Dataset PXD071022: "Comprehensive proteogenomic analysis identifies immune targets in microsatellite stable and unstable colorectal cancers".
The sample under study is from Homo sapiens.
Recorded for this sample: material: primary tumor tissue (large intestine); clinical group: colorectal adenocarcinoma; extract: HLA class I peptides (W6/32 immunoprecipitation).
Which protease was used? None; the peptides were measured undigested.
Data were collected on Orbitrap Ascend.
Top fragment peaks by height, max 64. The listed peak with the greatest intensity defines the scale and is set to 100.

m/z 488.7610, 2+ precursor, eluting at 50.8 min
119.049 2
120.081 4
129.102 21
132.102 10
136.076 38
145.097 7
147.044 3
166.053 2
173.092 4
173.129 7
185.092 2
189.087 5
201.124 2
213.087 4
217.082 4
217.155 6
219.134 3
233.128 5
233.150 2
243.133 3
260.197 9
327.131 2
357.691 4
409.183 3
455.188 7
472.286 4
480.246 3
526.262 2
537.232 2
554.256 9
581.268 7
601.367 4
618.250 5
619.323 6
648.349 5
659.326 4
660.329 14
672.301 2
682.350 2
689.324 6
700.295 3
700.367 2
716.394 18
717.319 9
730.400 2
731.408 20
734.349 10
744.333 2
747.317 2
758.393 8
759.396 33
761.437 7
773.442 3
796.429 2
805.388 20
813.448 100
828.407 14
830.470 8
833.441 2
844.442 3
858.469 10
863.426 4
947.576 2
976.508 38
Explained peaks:
y1 132.102
imm. Y 136.076
a2 233.128
y2 260.197
internal PDN 327.131
internal PDNQ 455.188
parent-NH3++ 480.246
internal PDNQV 554.256
y5 601.367
b5 618.250
internal PDNQVK 682.350
a6 689.324
b6-NH3 700.295
y6 716.394
b6 717.319
y7 813.448
parent 976.508
Proposed peptide: YPDNQVKL
ID confidence: 99%
Competing matches: none found
Elemental formula: C44H69N11O14
Error: +5.0 ppm
Matched intensity: 47%
Backbone bonds with an ion: 6 of 7
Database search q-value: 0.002
Protein: Dedicator of cytokinesis protein 10 (DOCK10, Q96BY6)
Location: 2089-2096
Precursor neutral mass: 975.507 Da